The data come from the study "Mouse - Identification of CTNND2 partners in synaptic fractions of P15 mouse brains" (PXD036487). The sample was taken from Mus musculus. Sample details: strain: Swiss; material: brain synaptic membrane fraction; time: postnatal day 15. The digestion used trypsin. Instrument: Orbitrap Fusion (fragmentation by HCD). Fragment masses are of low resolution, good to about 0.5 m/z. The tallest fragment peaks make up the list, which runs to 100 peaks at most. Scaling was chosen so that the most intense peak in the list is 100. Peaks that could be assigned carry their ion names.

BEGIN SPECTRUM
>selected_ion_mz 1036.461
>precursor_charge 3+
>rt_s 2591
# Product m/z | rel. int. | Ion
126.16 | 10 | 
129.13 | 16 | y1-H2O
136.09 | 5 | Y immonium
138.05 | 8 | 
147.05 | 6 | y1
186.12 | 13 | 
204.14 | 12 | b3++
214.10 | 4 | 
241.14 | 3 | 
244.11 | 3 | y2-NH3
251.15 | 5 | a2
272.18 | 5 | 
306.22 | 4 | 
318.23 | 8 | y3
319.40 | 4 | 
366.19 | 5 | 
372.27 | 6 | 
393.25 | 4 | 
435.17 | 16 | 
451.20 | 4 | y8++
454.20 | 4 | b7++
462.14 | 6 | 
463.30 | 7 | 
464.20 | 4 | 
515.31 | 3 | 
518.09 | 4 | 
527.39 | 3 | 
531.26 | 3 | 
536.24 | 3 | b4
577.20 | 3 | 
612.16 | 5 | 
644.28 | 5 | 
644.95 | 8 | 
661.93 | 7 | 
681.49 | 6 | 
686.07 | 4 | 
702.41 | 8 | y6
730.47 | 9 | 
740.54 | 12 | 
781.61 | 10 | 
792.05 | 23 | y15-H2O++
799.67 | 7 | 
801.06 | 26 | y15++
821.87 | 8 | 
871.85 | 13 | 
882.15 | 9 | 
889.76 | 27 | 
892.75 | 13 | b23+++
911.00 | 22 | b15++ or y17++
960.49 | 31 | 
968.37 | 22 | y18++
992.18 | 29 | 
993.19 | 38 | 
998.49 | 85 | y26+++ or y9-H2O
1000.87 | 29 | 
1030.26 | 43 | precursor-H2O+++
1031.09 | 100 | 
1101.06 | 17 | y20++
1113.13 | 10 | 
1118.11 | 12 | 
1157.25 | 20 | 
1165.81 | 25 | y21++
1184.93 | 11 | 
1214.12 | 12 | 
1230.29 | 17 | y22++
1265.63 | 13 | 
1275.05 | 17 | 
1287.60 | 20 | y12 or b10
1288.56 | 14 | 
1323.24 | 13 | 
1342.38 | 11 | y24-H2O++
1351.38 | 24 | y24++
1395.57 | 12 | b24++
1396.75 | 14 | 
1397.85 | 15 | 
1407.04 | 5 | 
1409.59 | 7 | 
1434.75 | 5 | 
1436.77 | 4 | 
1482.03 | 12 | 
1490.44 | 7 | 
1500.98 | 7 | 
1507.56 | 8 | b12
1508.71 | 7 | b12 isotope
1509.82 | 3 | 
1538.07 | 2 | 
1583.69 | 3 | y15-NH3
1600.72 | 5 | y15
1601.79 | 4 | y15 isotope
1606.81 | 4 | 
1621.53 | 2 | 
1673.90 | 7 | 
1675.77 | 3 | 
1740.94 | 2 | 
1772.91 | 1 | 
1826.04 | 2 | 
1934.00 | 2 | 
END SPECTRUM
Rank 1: DYKELEEEHNGYPSEAEADQALRDGNK, 0.90
Modified residues: none; Chemical formula: C130H195N37O52; Calculated mass: 3106.3752 Da; Backbone bonds with an ion: 12 of 26; Protein match: phosphatidylinositol-3,5-bisphosphate 3-phosphatase (Mtmr1, F6T9H9); Protein positions: 79-105; Precursor neutral mass: 3106.361 Da; Residues the ladder does not order: D1-K3, E8-H9, N10-Y12, P13-D19, Q20-A21, L22-R23, G25-N26